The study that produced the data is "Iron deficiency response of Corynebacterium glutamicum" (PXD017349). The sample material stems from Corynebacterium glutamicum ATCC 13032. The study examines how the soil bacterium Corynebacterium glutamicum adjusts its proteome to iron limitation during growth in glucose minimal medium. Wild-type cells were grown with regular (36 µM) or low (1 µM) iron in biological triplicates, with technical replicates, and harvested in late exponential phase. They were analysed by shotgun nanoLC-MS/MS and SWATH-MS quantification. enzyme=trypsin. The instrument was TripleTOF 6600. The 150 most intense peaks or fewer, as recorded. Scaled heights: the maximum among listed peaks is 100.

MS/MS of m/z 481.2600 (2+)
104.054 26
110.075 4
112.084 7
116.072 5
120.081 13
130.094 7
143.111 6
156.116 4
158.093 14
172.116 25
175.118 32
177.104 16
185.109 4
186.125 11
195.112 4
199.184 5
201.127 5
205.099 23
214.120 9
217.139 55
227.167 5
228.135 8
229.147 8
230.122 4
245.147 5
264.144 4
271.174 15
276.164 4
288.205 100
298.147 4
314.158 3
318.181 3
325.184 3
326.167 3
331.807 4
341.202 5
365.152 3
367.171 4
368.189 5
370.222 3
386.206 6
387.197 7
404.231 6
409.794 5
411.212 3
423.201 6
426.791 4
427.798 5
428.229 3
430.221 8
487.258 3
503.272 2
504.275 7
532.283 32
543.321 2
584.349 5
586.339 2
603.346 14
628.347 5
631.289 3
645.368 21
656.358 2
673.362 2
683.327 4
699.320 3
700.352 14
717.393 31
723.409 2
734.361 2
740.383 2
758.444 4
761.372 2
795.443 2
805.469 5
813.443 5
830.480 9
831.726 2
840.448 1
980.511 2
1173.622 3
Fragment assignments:
* 175.118 = y1 +R
* 288.205 = y2 +L
* 504.275 = y4 +TD
* 603.346 = y5 +V
* 717.393 = y6 +N
* 830.480 = y7 +L
* 158.093 = y1-NH3
* 271.174 = y2-NH3
* 386.206 = y3-NH3
* 487.258 = y4-NH3
* 700.352 = y6-NH3
* 813.443 = y7-NH3
* 217.139 = a2
* 186.125 = internal NV-CO
* 214.120 = internal NV
* 228.135 = internal LN
* 104.054 = immonium M
Rank 1: MLNVTDLR
Match probability: 0.99
Other possibilities: none in contention
Modifications: none
Calculated mass: 960.5063 Da
Error: -0.8 ppm
Explained intensity: 50%
Source protein: Histidinol dehydrogenase (hisD, Q8NNT5)
Organism: Corynebacterium glutamicum